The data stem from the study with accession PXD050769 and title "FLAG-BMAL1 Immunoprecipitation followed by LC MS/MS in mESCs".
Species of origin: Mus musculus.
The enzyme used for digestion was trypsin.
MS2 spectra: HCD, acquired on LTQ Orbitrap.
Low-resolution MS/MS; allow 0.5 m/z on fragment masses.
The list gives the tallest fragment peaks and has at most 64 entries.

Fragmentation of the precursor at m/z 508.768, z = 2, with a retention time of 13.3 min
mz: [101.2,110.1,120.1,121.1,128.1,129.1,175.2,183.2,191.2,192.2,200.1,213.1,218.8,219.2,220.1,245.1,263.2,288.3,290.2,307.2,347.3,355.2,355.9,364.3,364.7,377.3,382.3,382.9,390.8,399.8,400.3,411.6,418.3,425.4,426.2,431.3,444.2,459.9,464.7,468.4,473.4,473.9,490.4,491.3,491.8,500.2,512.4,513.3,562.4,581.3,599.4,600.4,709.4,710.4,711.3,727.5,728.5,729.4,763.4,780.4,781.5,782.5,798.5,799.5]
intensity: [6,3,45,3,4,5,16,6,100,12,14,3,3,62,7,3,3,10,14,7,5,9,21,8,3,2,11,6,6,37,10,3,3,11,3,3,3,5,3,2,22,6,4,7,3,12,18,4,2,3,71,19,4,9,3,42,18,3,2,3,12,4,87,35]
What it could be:
1. AFAQSSHLR 99%
Theoretical neutral mass: 1015.5199 Da; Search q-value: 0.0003; Stretches of unproven order: none
Identified fragments: Imm-H (110.1), Imm-F (120.1), y_1 (175.2), a_2 (191.2), b_2 (219.2), y_2 (288.3), b_3 (290.2), y_6++ (364.3), y_7++ (399.8), b_4 (418.3), y_3 (425.4), y_8++ (473.4), y_4 (512.4), y_4 isotope (513.3), y_5-H2O (581.3), y_5 (599.4), y_5 isotope (600.4), y_6-H2O (709.4), y_6-NH3 (710.4), y_6-NH3 isotope (711.3), y_6 (727.5), y_6 isotope (728.5), y_7-H2O (780.4), y_7-NH3 (781.5), y_7-NH3 isotope (782.5), y_7 (798.5), y_7 isotope (799.5)